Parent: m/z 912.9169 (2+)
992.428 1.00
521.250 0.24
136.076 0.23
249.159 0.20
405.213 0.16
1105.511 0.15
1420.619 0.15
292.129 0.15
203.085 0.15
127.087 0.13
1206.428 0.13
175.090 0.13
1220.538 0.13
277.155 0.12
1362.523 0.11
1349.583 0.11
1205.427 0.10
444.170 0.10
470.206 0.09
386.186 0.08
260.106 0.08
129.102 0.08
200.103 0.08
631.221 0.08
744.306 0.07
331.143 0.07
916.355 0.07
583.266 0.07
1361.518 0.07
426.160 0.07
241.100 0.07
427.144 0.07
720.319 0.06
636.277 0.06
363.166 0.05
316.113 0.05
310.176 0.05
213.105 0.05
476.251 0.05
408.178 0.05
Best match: no reliable match

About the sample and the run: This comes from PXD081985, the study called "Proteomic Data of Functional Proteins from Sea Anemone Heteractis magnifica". Tissue lysed in urea buffer with protease inhibitors, 10 kDa ultrafiltration, TCEP reduction, iodoacetamide alkylation, acetone precipitation, trypsin digestion, C18 desalting; Easy-nanoLC 1200 with Q Exactive Plus, positive mode, HCD data-dependent acquisition. The sample: organism: Heteractis magnifica; material: tentacle tissue. Proteolysis was carried out with trypsin. The experiment used HCD for fragmentation.